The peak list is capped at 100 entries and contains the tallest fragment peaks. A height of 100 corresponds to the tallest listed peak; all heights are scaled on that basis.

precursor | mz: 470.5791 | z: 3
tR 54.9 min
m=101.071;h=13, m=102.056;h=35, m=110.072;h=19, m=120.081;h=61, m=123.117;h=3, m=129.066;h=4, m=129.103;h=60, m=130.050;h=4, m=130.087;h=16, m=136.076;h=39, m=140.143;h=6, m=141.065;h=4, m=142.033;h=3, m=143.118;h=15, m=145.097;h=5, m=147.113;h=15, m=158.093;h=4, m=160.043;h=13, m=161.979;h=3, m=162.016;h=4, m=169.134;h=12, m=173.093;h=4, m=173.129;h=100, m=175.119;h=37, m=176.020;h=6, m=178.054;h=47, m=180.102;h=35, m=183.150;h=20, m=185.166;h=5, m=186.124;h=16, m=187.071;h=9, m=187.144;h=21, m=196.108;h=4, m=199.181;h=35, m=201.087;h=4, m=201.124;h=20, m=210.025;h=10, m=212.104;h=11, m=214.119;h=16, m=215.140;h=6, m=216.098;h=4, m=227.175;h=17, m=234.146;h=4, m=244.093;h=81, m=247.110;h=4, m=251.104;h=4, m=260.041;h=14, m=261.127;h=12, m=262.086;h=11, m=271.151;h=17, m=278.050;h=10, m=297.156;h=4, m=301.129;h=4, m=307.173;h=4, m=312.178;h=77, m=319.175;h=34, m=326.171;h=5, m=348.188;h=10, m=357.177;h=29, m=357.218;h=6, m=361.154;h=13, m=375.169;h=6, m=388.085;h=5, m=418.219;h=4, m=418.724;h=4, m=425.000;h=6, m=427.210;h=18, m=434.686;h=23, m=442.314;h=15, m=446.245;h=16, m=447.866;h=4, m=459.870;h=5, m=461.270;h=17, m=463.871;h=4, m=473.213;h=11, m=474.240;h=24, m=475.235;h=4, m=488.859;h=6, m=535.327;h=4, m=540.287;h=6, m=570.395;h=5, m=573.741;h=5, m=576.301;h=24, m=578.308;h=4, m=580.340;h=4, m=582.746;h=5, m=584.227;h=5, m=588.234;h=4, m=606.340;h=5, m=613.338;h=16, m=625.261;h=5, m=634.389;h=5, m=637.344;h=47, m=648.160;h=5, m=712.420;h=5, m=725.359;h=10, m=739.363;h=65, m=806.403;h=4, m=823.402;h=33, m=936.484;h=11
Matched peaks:
102.056: E immonium
110.072: H immonium
158.093: y1-NH3
175.119: y1
261.127: b2
312.178: y2
319.175: y5²⁺
326.171: int PID
361.154: int M(ox)NV
375.169: b3
427.210: y3
446.245: a4
474.240: b4
540.287: y4
637.344: y5
823.402: y7
936.484: y8
Peptide call: IM(ox)NVIGEPIDHR (secure)
Modified residues: oxidation on M2 | Error: +1.5 ppm | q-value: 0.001 | Measured neutral mass: 1408.715 Da | Residues whose order the peaks leave open: I1-M2, G6-E7

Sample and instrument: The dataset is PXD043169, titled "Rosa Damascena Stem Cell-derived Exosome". Sample source (organism): Rosa x damascena. Recorded for this sample: material: stem cell-derived exosome; extract: SDS-PAGE in-gel tryptic digest. Proteolytic enzyme: trypsin. MS used: Q Exactive.